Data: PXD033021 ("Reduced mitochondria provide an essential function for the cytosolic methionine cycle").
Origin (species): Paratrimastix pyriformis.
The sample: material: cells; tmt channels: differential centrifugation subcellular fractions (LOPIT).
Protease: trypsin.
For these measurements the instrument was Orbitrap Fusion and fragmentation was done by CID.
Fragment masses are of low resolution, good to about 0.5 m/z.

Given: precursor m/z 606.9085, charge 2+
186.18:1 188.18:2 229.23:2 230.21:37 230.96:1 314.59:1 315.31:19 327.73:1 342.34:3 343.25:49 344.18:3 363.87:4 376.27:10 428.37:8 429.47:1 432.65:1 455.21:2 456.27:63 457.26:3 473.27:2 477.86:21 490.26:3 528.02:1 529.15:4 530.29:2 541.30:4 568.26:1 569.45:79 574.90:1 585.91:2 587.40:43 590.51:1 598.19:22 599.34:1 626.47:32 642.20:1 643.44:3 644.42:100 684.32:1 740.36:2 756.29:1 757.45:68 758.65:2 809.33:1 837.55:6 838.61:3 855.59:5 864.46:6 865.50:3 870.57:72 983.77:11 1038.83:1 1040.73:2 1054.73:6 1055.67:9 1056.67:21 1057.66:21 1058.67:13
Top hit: [TMT6plex]-IILGPNK[TMT6plex]
Estimated probability: 0.99
Elemental formula: C51[13C]8H103N11[15N]2O13
Monoisotopic mass: 1211.8007 Da
Intensity explained: 74%
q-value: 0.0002
Protein: NADH-dependent butanol dehydrogenase A (PAPYR_276, A0ABQ8UVA6)
Neutral mass: 1211.802 Da
Order taken from the database: none
Explained peaks: 644.42 = y4 | 569.45 = b3 | 870.57 = y6 | 757.45 = y5 | 456.27 = b2 | 343.25 = b1 | 587.40 = y3 | 626.47 = b4 | 598.19 = prec-H2O++ | 315.31 = a1 | 376.27 = y1 | 428.37 = a2 | 837.55 = b6 | 541.30 = a3 | 457.26 = b2 isotope | 838.61 = b6 isotope | 490.26 = y2 | 740.36 = y5-NH3 | 473.27 = y2-NH3